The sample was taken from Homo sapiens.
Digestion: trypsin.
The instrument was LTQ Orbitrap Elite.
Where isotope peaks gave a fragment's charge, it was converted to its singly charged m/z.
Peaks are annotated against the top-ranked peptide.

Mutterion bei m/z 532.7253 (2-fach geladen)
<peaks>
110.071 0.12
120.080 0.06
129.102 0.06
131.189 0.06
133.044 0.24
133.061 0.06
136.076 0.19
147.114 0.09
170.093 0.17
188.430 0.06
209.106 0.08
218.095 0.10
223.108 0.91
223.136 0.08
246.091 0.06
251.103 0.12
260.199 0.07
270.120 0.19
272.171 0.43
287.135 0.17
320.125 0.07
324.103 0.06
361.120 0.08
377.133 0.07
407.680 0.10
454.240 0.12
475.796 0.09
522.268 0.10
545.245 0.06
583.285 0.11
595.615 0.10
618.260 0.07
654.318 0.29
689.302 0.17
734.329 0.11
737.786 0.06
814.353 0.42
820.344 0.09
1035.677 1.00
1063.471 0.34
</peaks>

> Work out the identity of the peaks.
{"y1": 133.061, "y2": 270.120, "y4": 454.240, "y5": 583.285, "y6": 654.318, "y7": 814.353, "y7^2": 407.680, "b2": 251.103, "a2": 223.108, "int(C[+57.0215]AE)": 361.120, "imm(H)": 110.071, "imm(C(cam))": 133.044, "imm(Y)": 136.076}

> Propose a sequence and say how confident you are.
SYC[+57.0215]AEIAHN (very strong)

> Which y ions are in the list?
y1, y2, y4, y5, y6 and y7.